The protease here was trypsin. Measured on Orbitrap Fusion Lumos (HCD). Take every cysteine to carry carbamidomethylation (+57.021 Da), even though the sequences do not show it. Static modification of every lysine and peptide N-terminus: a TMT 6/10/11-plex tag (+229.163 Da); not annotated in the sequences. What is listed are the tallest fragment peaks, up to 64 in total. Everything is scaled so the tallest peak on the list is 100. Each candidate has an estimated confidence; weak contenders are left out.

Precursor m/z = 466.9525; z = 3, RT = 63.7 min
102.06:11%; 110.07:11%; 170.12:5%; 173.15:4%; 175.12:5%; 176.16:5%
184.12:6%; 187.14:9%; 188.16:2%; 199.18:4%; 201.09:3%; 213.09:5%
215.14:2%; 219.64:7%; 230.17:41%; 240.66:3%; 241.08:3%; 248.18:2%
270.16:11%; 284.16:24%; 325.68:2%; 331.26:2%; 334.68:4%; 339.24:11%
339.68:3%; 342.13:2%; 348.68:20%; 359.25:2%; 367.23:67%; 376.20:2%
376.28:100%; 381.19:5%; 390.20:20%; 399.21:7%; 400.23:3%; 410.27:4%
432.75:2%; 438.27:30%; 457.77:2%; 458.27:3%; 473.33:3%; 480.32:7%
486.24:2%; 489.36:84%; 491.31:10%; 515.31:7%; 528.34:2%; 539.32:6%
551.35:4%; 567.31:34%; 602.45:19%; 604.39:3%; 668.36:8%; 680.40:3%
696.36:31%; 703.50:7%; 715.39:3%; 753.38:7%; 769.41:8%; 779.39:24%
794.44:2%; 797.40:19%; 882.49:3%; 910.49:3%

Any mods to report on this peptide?
No modifications to list.

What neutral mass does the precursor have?
First m/z − 1.00728, then × 3: 1397.836 Da.

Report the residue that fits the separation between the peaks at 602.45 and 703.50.
Observed difference: 101.05. Matching residue: threonine (T). Residue mass: 101.05.

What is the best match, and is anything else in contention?
HAEETLIK [almost certain, 99%]

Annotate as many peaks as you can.
376.28 (y1); 489.36 (y2); 602.45 (y3); 703.50 (y4); 367.23 (b1); 184.12 (b1 2+); 438.27 (b2); 219.64 (b2 2+); 567.31 (b3); 284.16 (b3 2+); 696.36 (b4); 348.68 (b4 2+); 797.40 (b5); 399.21 (b5 2+); 910.49 (b6); 359.25 (y1-NH3); 339.68 (b4-H2O 2+); 779.39 (b5-H2O); 390.20 (b5-H2O 2+); 339.24 (a1); 410.27 (a2); 539.32 (a3); 668.36 (a4); 769.41 (a5); 882.49 (a6); 187.14 (int. TL-CO); 201.09 (int. AE); 215.14 (int. TL); 102.06 (imm E); 110.07 (imm H); 230.17 (cleaved tag)
Probably co-isolated: HLAENLDK (3+, m/z 466.61): 480.32 (b2); 491.31 (y2); 551.35 (b3); 604.39 (y3); 680.40 (b4); 794.44 (b5)